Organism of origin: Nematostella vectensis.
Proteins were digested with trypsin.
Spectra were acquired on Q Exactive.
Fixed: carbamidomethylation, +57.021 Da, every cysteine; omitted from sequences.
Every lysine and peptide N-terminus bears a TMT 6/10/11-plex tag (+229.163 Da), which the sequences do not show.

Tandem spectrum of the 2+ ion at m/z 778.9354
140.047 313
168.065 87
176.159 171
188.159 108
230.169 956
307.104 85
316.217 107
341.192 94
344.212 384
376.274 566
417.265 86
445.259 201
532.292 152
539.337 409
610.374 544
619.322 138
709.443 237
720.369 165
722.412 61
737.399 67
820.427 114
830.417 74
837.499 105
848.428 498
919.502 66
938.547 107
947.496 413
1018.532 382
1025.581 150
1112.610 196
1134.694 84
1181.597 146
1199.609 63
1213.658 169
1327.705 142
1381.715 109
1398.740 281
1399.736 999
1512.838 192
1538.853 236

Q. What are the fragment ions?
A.
* 376.274 = y(1)
* 539.337 = y(2)
* 610.374 = y(3)
* 709.443 = y(4)
* 837.499 = y(5)
* 938.547 = y(6)
* 1025.581 = y(7)
* 1112.610 = y(8)
* 1213.658 = y(9)
* 344.212 = b(1)
* 445.259 = b(2)
* 532.292 = b(3)
* 619.322 = b(4)
* 720.369 = b(5)
* 848.428 = b(6)
* 947.496 = b(7)
* 1018.532 = b(8)
* 1181.597 = b(9)
* 830.417 = b(6)-H2O
* 316.217 = a(1)
* 417.265 = a(2)
* 919.502 = a(7)
* 230.169 = tag ion

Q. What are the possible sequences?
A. NTSSTQVAYK
Match confidence: 99%

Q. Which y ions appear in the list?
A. y1, y2, y3, y4, y5, y6, y7, y8 and y9.